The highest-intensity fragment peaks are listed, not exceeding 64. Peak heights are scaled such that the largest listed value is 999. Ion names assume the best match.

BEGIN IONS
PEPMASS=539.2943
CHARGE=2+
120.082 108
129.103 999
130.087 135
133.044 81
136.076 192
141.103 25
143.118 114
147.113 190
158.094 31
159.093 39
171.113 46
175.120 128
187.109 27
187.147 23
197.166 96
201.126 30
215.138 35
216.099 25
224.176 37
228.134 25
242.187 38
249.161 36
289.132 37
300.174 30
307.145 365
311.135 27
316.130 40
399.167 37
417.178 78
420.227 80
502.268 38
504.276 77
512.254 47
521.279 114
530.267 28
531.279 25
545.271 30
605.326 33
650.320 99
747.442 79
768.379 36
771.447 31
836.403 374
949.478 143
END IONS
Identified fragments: 129.103 y1-H2O, 130.087 y1-NH3, 133.044 imm(C(cam)), 147.113 y1, 159.093 imm(W), 224.176 b2-H2O, 242.187 b2, 289.132 y2-H2O, 307.145 y2, 399.167 int WET-H2O, 417.178 int WET, 420.227 y3, 521.279 y4, 650.320 y5, 771.447 b6, 836.403 y6, 949.478 y7
Likeliest peptide: KLWETIC[+57.0215]K (99%)
Backbone bonds with an ion: 7 of 7 | Protein match: Gamma-glutamyl peptidase 1 (GGP1, Q9M0A7) | Residues: 233-240

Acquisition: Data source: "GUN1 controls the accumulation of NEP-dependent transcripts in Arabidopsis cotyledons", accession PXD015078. organism=Arabidopsis thaliana. Sample conditions: strain: Col-0; genotype: wild type; material: seedlings (cotyledons); treatment: none (no lincomycin); time: 6 days after sowing; extract: soluble protein fraction. Digestion protease: trypsin. The mass spectrometer was Q Exactive.